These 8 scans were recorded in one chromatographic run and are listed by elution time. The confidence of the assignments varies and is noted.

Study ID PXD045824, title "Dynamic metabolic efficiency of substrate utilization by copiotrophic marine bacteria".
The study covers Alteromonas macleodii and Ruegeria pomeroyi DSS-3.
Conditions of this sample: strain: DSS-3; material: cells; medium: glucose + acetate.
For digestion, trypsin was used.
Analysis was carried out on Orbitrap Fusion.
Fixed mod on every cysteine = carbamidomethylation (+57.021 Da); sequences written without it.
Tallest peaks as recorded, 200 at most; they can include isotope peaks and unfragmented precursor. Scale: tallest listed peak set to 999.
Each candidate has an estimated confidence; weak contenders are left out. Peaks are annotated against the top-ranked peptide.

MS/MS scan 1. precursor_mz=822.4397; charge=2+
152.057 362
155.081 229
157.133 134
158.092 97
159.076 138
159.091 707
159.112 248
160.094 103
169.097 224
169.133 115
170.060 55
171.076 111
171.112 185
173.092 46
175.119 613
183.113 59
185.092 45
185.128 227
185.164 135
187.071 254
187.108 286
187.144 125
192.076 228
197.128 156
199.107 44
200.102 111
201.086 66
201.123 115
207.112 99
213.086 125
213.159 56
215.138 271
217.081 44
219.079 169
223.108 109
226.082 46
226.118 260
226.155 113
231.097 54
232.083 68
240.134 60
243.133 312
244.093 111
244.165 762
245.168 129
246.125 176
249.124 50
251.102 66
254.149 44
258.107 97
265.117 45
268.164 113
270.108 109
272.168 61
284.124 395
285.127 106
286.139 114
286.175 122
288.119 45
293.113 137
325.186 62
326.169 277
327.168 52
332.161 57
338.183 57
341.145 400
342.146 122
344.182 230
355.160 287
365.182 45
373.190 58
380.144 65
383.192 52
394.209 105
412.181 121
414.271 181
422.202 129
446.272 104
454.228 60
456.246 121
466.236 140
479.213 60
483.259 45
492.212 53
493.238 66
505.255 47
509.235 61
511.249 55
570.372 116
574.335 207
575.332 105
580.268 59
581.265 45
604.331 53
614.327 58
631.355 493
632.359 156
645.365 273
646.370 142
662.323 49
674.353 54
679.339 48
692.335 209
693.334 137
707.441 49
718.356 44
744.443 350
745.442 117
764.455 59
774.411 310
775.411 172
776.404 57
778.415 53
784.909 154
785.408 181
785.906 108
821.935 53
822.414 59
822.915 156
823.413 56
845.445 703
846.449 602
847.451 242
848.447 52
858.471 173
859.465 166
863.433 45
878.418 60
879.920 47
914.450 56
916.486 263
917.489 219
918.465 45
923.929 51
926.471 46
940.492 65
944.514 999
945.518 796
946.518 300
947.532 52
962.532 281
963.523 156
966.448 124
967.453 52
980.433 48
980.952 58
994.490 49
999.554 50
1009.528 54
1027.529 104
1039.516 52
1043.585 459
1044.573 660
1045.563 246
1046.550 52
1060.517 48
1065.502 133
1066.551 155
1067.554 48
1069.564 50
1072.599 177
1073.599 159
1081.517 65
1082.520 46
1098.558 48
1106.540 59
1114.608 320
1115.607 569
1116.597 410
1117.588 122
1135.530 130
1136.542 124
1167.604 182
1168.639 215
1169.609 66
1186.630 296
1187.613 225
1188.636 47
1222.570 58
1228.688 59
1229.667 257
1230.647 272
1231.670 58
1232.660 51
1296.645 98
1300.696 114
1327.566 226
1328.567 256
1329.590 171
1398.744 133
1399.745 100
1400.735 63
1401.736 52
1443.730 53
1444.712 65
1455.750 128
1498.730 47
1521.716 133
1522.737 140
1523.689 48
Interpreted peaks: -
Assignment: no reliable match
Some peaks fit a peptide that may have been co-isolated: SVGPADAVVAEAGATGLR (2+), giving y1 175.12, b2 187.11, y4 446.27, y6 574.34, y7 645.37, y8 774.41, y9 845.45, y10 944.51, y11 1043.59, b15 1296.65

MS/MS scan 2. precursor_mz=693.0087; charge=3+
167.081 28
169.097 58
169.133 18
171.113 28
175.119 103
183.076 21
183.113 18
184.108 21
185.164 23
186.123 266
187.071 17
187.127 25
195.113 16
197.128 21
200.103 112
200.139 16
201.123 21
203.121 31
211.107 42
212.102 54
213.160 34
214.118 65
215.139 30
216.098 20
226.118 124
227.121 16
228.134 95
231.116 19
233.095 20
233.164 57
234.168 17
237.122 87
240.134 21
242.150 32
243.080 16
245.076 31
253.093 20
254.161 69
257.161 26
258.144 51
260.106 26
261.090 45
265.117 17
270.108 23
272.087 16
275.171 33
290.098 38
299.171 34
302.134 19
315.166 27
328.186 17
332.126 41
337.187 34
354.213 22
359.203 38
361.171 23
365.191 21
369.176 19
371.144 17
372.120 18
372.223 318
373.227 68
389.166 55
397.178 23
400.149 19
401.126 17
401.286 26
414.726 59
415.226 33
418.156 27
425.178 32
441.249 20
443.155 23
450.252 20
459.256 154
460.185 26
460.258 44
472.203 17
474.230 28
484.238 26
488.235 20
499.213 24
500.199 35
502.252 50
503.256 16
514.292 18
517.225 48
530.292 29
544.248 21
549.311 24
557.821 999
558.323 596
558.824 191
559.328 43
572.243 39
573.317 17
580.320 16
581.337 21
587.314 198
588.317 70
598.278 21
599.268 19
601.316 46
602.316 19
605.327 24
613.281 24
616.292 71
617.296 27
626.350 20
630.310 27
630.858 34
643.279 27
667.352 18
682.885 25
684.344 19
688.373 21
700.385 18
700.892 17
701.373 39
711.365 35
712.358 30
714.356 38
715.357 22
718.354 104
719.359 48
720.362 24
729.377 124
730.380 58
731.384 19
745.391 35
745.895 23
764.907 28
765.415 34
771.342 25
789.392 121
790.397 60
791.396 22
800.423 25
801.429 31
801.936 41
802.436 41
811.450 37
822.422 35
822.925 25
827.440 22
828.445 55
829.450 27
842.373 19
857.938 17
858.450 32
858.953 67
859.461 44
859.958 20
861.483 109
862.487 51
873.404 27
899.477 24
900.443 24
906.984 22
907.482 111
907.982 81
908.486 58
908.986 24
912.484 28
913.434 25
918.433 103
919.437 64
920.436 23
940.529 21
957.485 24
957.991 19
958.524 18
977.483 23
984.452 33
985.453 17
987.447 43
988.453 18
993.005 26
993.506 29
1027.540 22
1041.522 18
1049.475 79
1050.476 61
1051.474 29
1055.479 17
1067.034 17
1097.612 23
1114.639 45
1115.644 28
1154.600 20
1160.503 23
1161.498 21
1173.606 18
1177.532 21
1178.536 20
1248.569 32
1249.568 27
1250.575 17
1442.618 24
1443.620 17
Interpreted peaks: -
Assignment: unknown
Some peaks fit a peptide that may have been co-isolated: VQSSDVLVAQMEAMGASPQK (3+), giving b2 228.13, y2 275.17, b3 315.17, y3 372.22, y4 459.26, b5 517.23, y5 530.29, y6 587.31, b6 616.29, y7 718.35, b7 729.38, y8 789.39, b8 828.45, y9 918.43, b10 1027.54, y10 1049.48, y11 1177.53, y12 1248.57

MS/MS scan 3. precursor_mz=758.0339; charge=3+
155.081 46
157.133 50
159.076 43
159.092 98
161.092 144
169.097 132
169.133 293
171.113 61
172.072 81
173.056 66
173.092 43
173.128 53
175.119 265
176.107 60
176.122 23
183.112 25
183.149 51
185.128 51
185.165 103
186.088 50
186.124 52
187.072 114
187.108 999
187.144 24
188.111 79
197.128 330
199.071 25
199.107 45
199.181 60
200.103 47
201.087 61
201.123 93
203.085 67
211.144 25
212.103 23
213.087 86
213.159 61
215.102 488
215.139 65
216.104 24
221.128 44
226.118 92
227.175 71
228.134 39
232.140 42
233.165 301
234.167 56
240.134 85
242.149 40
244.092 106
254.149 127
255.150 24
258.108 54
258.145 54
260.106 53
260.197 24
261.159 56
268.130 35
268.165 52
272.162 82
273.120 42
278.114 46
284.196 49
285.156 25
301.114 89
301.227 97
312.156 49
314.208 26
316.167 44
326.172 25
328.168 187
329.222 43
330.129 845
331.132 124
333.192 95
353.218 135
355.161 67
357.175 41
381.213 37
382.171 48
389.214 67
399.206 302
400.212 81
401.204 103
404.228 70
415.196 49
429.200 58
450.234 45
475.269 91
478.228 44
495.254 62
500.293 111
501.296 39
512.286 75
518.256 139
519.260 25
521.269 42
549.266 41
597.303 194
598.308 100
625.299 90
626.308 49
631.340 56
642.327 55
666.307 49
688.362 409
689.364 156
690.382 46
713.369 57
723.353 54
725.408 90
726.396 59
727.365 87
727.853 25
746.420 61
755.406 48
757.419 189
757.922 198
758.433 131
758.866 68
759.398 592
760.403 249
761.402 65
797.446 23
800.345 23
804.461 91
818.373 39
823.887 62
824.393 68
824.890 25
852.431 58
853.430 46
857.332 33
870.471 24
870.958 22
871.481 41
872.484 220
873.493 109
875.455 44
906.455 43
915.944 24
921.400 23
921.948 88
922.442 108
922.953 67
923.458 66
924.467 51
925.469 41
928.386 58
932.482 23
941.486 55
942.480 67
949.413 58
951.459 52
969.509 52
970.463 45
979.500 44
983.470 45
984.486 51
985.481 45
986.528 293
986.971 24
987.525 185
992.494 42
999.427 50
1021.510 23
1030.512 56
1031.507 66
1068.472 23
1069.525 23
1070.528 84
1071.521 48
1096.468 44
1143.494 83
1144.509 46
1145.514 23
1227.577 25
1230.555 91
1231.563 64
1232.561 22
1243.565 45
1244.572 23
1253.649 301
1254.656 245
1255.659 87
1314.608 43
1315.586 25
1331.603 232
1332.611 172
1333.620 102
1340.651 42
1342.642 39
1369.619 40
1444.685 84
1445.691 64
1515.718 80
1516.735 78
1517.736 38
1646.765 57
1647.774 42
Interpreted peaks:
- 159.09: immonium W
- 187.11: a2
- 188.11: a2 isotope
- 215.10: b2
- 216.10: b2 isotope
- 312.16: int. DVP
- 316.17: y2-NH3
- 328.17: int. PVM
- 330.13: b3
- 331.13: b3 isotope
- 333.19: y2
- 399.21: int. PVMA
- 400.21: int. PVMA isotope
- 401.20: a4
- 404.23: y3
- 429.20: b4
- 475.27: y4
- 512.29: int. PVMAI
- 666.31: y11++
- 725.41: y6
- 823.89: y14++
- 824.39: y14++ isotope
- 824.89: y14++ 2nd isotope
- 921.95: y16++
- 922.44: y16++ isotope
- 941.49: y8
- 1069.53: y19-H2O++
- 1070.53: y9
- 1230.56: y10
- 1231.56: y10 isotope
- 1232.56: y10 2nd isotope
- 1331.60: y11
- 1332.61: y11 isotope
- 1333.62: y11 2nd isotope
- 1444.69: y12
- 1445.69: y12 isotope
- 1515.72: y13
- 1646.77: y14
- 1647.77: y14 isotope
Assignment: DVDVPVMAITCETDHIAAWK selected as M+1 (90%)
Modifications: only the fixed ones

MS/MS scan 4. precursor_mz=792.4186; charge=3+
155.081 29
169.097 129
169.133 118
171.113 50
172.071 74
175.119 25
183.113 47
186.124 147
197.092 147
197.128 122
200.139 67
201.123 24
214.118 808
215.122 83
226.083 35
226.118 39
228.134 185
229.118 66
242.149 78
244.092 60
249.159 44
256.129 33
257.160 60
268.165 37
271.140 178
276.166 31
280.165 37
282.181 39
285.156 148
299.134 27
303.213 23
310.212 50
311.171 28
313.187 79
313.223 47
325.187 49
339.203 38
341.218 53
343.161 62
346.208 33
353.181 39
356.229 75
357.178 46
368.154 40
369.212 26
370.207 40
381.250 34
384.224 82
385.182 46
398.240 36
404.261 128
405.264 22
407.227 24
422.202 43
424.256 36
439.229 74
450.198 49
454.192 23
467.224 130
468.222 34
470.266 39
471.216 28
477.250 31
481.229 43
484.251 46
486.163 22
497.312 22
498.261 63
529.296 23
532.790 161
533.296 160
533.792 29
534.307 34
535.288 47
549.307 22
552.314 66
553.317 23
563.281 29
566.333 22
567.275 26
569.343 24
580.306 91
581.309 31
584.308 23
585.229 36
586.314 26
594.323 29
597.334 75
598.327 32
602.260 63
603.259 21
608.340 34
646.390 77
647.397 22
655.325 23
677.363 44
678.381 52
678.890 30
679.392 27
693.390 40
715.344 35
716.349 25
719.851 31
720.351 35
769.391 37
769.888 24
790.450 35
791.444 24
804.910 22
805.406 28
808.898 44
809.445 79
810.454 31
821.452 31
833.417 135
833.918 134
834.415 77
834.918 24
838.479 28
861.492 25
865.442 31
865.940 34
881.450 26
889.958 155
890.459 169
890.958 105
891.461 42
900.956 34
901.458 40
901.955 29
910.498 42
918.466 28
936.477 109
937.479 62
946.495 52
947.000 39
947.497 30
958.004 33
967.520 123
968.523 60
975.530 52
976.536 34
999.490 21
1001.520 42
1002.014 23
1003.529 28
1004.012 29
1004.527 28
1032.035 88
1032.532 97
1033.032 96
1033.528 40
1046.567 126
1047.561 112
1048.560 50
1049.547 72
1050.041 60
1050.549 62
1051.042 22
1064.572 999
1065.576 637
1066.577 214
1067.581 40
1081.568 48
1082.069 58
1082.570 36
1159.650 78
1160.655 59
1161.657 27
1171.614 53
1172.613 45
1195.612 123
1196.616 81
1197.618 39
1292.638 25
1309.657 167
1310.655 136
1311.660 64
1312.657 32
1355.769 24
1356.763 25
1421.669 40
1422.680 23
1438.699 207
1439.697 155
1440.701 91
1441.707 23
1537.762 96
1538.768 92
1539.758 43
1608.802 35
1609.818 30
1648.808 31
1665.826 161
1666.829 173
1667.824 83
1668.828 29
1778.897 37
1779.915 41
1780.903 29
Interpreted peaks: -
Assignment: unidentified
Some peaks fit a peptide that may have been co-isolated: LNPVLANALSLMAQK (2+), giving b2 228.13, b3 325.19, y3 346.21, b4 424.26, y4 477.25, y6 677.36, y7 790.45, y9 975.53, y10 1046.57, y11 1159.65, y13 1355.77

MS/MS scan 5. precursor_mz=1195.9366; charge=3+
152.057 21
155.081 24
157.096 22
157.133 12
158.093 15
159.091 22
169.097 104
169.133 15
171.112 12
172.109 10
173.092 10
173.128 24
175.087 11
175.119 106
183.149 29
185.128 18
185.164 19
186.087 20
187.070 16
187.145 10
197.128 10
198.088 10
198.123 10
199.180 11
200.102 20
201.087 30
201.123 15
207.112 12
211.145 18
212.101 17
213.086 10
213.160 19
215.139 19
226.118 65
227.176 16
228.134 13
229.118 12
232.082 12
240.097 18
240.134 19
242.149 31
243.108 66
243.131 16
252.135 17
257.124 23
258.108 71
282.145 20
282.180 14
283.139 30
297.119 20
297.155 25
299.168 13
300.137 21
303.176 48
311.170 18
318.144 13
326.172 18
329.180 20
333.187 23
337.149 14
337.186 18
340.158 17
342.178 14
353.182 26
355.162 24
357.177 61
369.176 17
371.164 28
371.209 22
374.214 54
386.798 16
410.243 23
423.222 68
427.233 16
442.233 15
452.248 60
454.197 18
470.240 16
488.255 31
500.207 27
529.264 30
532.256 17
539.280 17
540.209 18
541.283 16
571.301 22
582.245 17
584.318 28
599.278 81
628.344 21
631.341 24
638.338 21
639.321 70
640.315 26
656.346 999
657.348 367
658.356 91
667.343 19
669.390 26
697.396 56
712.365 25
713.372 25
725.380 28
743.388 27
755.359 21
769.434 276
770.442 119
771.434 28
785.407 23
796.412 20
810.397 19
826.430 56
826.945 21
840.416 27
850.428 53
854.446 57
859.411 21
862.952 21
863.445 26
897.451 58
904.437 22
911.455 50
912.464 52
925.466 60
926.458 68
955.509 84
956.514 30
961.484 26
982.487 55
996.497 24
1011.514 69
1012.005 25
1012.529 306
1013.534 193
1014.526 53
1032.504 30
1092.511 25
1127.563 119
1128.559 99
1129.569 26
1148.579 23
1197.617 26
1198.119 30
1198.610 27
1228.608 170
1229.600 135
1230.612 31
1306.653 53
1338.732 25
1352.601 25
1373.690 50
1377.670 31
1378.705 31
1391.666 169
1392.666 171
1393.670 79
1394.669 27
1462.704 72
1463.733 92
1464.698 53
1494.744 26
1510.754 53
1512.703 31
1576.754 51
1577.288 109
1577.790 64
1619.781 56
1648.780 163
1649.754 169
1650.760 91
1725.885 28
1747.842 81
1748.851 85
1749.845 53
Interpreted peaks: -
Assignment: no peptide assigned
Some peaks fit a peptide that may have been co-isolated: GGQQEVLQAAIDKGDITIVGEAYTDGWLPANAQR (3+), giving y1 175.12, b3 243.11, y2 303.18, y3 374.21, y4 488.26, b5 500.21, b6 599.28, y6 656.35, b7 712.37, y7 769.43, b8 840.42, b9 911.46, y8 955.51, y9 1012.53, y10 1127.56, y11 1228.61, y12 1391.67, y13 1462.70, b15 1510.75, y15 1648.78, y16 1747.84

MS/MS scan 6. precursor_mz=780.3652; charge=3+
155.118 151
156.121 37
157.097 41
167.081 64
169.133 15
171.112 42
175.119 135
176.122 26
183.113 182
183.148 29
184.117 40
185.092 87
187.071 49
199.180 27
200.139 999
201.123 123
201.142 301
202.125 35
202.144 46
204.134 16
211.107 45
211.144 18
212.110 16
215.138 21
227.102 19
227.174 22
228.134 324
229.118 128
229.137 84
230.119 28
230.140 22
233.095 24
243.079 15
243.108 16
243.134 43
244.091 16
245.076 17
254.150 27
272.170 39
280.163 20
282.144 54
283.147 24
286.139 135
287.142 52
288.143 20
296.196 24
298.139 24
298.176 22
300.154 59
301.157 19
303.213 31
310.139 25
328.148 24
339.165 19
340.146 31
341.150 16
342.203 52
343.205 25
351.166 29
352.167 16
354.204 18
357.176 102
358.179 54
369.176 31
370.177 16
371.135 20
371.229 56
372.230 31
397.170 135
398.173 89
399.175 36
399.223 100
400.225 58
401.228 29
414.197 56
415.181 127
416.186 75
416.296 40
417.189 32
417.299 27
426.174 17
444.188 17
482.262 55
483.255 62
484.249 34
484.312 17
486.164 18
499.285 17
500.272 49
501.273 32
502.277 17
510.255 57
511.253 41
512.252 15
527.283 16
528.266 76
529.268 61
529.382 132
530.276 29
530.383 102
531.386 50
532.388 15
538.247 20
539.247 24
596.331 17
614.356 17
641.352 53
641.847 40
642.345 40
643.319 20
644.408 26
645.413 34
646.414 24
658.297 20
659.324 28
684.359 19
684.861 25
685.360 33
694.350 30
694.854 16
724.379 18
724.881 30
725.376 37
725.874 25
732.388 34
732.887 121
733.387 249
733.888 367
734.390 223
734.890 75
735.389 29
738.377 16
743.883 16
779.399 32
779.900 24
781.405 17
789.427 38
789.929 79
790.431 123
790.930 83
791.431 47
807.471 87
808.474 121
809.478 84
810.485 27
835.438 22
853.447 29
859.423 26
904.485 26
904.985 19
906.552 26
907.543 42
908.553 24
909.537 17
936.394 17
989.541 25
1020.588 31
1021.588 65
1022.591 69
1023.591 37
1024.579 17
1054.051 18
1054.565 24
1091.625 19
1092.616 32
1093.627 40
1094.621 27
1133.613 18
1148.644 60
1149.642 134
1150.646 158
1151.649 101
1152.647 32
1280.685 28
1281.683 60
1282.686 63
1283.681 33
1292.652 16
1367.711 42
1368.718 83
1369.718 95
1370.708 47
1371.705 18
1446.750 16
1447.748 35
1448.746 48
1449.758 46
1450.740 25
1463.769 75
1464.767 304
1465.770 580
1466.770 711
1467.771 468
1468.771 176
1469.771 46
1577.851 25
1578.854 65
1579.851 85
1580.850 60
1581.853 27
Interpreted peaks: -
Assignment: no peptide assigned

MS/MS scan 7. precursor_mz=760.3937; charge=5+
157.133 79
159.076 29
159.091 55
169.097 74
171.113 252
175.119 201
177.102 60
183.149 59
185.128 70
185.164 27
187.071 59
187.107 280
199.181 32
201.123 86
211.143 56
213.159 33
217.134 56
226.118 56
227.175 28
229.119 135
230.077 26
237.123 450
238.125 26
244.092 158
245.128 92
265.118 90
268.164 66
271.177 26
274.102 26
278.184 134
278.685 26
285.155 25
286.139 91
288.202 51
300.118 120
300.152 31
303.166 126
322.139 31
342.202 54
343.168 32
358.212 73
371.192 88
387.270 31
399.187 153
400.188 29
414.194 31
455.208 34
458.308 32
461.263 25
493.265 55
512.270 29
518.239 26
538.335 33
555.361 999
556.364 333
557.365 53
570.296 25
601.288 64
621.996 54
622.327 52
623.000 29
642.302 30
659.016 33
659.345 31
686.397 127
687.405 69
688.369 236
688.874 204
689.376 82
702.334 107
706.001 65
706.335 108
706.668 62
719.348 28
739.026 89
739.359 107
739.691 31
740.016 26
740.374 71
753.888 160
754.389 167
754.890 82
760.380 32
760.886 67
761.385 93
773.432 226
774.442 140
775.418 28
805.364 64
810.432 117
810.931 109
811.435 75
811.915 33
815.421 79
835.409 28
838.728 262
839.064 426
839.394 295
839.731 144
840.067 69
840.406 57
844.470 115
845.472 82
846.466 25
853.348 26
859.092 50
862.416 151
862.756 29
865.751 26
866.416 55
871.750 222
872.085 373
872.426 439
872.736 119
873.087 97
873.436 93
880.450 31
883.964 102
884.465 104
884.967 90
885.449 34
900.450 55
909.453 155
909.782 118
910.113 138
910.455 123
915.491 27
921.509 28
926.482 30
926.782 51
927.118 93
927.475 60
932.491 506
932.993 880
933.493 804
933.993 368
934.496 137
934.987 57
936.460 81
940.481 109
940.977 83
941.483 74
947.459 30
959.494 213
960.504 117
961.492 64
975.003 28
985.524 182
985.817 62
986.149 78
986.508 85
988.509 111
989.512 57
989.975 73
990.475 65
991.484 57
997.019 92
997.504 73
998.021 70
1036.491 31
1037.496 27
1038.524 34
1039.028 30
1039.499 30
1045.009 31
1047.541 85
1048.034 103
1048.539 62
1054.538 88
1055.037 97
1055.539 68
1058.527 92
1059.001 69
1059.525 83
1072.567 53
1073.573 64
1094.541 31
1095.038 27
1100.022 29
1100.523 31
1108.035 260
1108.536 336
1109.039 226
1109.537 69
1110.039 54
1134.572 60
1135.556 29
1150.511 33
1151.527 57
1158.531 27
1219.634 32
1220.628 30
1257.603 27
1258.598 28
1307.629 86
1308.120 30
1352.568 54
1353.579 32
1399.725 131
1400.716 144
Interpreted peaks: -
Assignment: none found
Some peaks fit a peptide that may have been co-isolated: ADRPAMYMVDSDKGITNLHVPSDVIIDASMPAVIR (5+), giving y1 175.12, b2 187.07, y2 288.20, y3 387.27, y4 458.31, y5 555.36, b6 642.30, y6 686.40, y7 773.43, b7 805.36, y8 844.47, y9 959.49, b12 1352.57

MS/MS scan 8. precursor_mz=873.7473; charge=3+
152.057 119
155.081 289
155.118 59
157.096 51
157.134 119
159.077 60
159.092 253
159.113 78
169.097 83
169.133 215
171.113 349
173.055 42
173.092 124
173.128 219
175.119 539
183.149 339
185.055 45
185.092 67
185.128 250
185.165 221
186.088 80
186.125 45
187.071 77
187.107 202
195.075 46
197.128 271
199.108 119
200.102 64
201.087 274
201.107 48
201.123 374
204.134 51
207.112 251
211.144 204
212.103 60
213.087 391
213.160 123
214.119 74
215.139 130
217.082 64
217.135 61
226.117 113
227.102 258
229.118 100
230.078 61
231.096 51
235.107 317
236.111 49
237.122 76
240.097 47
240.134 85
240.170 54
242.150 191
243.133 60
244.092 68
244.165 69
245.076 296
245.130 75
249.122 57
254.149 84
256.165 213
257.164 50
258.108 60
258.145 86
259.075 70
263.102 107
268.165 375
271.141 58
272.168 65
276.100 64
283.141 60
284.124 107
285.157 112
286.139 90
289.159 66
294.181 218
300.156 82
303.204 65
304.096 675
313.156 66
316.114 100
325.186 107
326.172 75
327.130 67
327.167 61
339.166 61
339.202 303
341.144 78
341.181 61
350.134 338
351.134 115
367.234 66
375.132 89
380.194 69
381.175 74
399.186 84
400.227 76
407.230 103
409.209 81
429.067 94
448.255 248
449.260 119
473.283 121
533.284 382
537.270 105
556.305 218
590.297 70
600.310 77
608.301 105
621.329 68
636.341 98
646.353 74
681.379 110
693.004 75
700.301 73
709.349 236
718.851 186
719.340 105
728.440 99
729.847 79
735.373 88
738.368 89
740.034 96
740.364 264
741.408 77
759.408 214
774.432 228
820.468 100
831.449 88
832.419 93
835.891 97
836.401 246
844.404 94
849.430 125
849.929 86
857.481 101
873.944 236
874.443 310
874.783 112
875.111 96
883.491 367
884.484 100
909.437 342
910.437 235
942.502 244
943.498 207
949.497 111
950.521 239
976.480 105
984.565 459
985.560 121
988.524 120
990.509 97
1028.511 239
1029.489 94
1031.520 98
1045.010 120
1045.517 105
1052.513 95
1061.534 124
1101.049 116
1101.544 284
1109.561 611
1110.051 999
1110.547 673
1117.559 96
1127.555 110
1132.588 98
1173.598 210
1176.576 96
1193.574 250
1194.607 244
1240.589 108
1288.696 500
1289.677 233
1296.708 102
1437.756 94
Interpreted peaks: -
Assignment: not identified